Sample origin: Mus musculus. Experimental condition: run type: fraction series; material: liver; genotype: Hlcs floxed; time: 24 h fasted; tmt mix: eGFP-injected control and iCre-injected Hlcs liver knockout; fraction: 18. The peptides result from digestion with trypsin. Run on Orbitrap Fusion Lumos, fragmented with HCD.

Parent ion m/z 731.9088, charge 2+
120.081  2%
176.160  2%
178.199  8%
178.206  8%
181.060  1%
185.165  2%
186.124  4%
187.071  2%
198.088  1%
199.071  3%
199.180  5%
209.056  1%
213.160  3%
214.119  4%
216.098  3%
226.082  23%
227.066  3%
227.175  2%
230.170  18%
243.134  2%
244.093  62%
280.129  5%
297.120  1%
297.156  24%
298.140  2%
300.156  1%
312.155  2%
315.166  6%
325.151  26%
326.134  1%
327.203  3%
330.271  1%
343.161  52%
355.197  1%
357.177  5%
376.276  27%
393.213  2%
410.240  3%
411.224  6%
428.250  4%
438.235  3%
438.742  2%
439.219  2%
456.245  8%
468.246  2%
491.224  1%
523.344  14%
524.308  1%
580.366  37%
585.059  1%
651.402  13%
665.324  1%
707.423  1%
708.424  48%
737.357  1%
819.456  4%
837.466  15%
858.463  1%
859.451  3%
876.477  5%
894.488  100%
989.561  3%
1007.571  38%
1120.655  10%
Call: ENVLIGEGAGFK(+229.16)
Match probability: 0.99
Close rivals: none
Explained intensity: 86% | Protein match: Medium-chain specific acyl-CoA dehydrogenase, mitochondrial (Acadm, P45952) | Position in protein: 260-271 | Residues the ladder does not order: E1-N2
Marked peaks:
y7 894.488
b2 244.093
b3 343.161
y5 708.424
y8 1007.571
y3 580.366
y1 376.276
b3-H2O 325.151
b2-H2O 226.082
tag ion 230.170
y6 837.466
y2 523.344
y4 651.402
y9 1120.655
b4 456.245
a3 315.166
y7-H2O 876.477
internal-LI-CO 199.180
internal-IGEG 357.177
y6-H2O 819.456
internal-NV-CO 186.124
a4 428.250
internal-NV 214.119
internal-VL 213.160
b4-H2O 438.235
internal-NVL 327.203
b2-NH3 227.066
a2 216.098
y8-H2O 989.561
internal-GE 187.071
internal-LI 227.175
b4-NH3 439.219
internal-VL-CO 185.165
Imm-F 120.081
y7-H2O(2+) 438.742
b3-NH3 326.134
internal-IGE 300.156